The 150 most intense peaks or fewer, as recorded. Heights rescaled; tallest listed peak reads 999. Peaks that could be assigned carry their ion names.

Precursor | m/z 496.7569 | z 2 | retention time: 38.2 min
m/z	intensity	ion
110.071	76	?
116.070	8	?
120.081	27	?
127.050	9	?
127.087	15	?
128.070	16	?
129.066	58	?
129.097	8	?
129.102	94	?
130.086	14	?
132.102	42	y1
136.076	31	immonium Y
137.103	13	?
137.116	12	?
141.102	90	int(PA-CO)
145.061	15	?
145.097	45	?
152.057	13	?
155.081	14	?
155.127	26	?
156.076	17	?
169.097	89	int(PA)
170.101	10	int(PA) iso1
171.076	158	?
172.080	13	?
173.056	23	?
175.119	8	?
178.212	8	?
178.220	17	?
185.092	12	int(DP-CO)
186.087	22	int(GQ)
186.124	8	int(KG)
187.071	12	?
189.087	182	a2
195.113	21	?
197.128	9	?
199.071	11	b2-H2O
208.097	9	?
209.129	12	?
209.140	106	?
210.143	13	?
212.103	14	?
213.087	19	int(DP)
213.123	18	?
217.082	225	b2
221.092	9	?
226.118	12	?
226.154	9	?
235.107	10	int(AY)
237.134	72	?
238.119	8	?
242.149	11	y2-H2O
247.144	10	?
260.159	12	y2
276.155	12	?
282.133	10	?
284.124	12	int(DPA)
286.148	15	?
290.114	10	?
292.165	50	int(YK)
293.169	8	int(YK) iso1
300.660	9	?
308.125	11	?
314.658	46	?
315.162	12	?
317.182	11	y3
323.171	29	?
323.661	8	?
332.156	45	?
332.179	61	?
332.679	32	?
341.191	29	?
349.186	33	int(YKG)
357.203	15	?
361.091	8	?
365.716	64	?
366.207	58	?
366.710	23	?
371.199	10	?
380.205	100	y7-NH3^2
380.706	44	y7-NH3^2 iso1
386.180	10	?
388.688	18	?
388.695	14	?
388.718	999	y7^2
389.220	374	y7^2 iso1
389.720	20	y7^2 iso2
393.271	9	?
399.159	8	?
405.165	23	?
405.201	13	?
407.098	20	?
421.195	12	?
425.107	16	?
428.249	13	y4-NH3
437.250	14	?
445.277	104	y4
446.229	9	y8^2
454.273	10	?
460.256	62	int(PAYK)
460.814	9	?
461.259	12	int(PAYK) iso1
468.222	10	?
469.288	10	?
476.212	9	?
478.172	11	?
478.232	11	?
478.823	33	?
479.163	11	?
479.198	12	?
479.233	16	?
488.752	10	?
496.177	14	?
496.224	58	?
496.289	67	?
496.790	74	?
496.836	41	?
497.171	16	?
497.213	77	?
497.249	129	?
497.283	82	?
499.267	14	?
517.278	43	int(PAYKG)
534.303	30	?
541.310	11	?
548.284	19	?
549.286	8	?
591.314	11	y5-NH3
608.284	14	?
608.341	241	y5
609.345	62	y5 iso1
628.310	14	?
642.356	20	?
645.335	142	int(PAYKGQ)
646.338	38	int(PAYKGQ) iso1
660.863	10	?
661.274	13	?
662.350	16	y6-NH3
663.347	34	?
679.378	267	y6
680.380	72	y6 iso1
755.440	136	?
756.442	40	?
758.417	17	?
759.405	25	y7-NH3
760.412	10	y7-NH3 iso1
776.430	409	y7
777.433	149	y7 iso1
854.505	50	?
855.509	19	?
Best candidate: TDPAYKGQI
Est. probability: 99%
Mods: none; Elemental formula: C44H69N11O15; Error: +1.8 ppm; Explained intensity: 59%; Backbone bonds with an ion: 8 of 8; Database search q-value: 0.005; From protein: Carbamoyl-phosphate synthase [ammonia], mitochondrial (CPS1, P31327); Residues: 85-93; Organism: Homo sapiens; Neutral mass: 991.499 Da; Order not shown by the fragments: none

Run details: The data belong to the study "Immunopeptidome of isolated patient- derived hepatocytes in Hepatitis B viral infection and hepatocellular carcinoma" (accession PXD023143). The sample was obtained from Homo sapiens. The sample: extract: HLA-I bound peptides (immunoprecipitation). The peptides were measured without protease digestion. These are HCD spectra acquired on Orbitrap Fusion Lumos.